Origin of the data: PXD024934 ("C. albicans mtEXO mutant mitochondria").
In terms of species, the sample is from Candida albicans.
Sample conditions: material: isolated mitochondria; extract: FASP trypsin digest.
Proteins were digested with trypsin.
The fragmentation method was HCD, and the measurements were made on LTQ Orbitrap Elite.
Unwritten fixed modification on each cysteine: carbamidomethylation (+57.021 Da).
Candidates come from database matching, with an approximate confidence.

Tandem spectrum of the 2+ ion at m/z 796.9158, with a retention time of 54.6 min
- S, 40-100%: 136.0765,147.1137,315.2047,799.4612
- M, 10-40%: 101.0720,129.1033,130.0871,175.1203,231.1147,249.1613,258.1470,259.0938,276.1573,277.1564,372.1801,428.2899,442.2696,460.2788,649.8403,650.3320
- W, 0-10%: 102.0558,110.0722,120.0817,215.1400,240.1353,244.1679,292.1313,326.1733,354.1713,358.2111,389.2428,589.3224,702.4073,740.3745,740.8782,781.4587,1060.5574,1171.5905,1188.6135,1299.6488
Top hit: LYQQDDKIEALEK - secure
Modified residues: none; Precursor error: +4.8 ppm; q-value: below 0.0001; Protein: Metalloendopeptidase (STE23, A0A1D8PQ06); Taxon: Candida albicans
Peaks accounted for: 136.0765 (Y immonium), 147.1137 (y1), 249.1613 (a2), 129.1033 (y1-18), 101.0720 (Q immonium), 277.1564 (b2), 130.0871 (y1-17), 258.1470 (y2-18), 650.3320 (b11-18(2+)), 276.1573 (y2), 649.8403 (y11-18(2+)), 442.2696 (y4-18), 460.2788 (y4), 1060.5574 (y9), 389.2428 (y3), 589.3224 (y5), 1188.6135 (y10), 292.1313 (int YQ), 740.8782 (y12(2+) 13C), 1171.5905 (y10-17), 702.4073 (y6), 740.3745 (y12(2+)), 102.0558 (E immonium)